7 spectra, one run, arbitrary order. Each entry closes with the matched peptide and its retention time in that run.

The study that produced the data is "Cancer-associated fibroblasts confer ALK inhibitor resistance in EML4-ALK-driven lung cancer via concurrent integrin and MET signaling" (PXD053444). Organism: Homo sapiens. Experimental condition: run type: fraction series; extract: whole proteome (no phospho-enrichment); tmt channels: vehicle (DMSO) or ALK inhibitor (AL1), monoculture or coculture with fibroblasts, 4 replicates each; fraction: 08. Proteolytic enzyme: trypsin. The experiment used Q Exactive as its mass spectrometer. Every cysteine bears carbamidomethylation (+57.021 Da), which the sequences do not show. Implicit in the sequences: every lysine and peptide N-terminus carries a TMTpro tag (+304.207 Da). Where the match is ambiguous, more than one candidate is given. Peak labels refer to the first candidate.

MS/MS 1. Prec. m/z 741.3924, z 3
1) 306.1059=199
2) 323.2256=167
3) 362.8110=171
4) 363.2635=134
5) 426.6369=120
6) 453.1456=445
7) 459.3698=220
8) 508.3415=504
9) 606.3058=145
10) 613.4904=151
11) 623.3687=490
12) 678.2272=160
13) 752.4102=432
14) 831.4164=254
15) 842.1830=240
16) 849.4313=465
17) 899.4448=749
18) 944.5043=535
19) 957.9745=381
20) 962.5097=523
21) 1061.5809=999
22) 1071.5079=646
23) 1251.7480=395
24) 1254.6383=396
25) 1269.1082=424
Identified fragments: y2 (508.3415); y3 (623.3687); y4 (752.4102); y5 (899.4448); b3 (606.3058); b6 (849.4313); b7 (962.5097); b8 (1061.5809); b6-H2O (831.4164); b7-H2O (944.5043)
Best match: EGDVGSLVYVM(ox)EDGK
Assignment confidence: 90%
Alternatives: none found
RT (min): 58.0

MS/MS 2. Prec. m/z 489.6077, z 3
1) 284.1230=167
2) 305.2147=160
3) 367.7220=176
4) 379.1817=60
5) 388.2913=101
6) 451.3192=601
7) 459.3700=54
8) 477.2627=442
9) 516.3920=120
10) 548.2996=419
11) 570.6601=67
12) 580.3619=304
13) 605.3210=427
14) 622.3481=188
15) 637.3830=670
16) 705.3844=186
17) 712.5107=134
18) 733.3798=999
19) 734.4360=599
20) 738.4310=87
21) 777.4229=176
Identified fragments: y1 (451.3192); y2 (580.3619); y3 (637.3830); y4 (734.4360); y4^2 (367.7220); b2 (477.2627); b3 (548.2996); b4 (605.3210); b5 (733.3798); a5 (705.3844); PGE internal (284.1230); tag ion (305.2147)
Best match: GDAGQPGEK
Assignment confidence: 99%
Alternatives: none found
RT (min): 29.5

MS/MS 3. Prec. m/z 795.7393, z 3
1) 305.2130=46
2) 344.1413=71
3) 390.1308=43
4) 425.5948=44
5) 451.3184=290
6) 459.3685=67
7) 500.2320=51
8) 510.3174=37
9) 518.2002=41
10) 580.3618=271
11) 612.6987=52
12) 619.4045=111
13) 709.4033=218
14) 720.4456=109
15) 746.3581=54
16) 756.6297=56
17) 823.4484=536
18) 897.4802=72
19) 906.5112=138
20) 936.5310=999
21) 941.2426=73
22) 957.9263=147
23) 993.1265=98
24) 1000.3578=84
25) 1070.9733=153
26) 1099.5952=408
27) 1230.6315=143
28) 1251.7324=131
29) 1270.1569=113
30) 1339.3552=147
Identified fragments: y1 (451.3184); y2 (580.3618); y3 (709.4033); y5 (897.4802); b4 (823.4484); b5 (936.5310); b6 (1099.5952); b7 (1230.6315); MEE internal (390.1308); tag ion (305.2130)
Best match: EEFILYMEETSEEK
Assignment confidence: 99%
Alternatives: none found
RT (min): 75.0

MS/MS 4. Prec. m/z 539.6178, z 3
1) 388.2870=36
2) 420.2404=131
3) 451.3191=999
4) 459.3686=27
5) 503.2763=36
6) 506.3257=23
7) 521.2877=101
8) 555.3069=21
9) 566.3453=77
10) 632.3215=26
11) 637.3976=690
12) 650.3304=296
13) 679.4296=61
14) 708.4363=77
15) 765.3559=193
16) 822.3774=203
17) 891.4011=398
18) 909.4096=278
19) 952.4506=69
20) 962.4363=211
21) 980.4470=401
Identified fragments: y1 (451.3191); y2 (637.3976); y3 (708.4363); b1 (420.2404); b2 (521.2877); b3 (650.3304); b4 (765.3559); b5 (822.3774); b6 (909.4096); b7 (980.4470); b2-H2O (503.2763); b3-H2O (632.3215); b6-H2O (891.4011); b7-H2O (962.4363); a7 (952.4506)
Best match: DTEDGSAWK
Assignment confidence: 99%
Alternatives: none found
RT (min): 44.0

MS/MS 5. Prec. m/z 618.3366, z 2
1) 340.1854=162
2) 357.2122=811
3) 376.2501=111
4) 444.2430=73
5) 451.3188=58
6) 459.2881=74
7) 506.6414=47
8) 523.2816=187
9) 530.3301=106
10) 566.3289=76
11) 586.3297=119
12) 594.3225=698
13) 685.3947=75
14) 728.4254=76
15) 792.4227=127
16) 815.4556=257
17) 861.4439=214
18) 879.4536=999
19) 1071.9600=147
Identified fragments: y3 (357.2122); y4 (444.2430); b1 (376.2501); b2 (523.2816); b3 (594.3225); b5 (792.4227); b6 (879.4536); y3-NH3 (340.1854); b2-CH4SO (459.2881); b5-CH4SO (728.4254); b6-CH4SO (815.4556); b6-H2O (861.4439); a3 (566.3289); parent-CH4SO^2 (586.3297)
Best match: AM(ox)APTSPQI
Assignment confidence: 99%
Alternatives: none found
RT (min): 45.9

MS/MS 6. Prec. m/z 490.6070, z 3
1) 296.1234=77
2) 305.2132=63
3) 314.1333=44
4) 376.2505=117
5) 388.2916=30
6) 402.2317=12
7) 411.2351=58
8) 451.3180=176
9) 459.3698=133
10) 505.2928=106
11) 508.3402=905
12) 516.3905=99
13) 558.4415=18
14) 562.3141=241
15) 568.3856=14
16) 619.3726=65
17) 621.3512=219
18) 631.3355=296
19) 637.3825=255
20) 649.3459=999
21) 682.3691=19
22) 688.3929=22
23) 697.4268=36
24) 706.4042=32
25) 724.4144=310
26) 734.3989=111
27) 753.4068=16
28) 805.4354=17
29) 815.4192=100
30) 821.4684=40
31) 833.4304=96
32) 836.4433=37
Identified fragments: y1 (451.3180); y2 (508.3402); y3 (637.3825); y4 (724.4144); y5 (821.4684); y5^2 (411.2351); b1 (376.2505); b2 (505.2928); b3 (562.3141); b4 (649.3459); b6 (833.4304); y3-H2O (619.3726); y4-H2O (706.4042); y5-H2O^2 (402.2317); b4-H2O (631.3355); b6-H2O (815.4192); a4 (621.3512); a6 (805.4354); PSE-H2O internal (296.1234); PSE internal (314.1333); tag ion (305.2132)
Best match: AEGSPSEGK
Assignment confidence: 99%
Alternatives: none found
RT (min): 29.6

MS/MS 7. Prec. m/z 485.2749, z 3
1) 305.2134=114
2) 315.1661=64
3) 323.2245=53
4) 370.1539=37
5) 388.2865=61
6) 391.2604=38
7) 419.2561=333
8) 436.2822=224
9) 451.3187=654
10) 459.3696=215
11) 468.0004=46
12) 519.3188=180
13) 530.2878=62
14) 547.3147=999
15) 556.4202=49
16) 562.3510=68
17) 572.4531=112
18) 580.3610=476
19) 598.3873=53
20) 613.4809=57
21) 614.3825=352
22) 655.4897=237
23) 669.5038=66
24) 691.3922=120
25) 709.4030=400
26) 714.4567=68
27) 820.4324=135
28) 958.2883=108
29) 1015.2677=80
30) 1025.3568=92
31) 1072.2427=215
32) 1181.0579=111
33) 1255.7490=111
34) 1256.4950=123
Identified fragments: y1 (451.3187); y2 (580.3610); y3 (709.4030); b1 (419.2561); b2 (547.3147); y2-H2O (562.3510); y3-H2O (691.3922); b2-NH3 (530.2878); a1 (391.2604); a2 (519.3188); tag ion (305.2134)
Best match: NQPTEEK
Assignment confidence: 99%
Alternatives: none found
RT (min): 28.8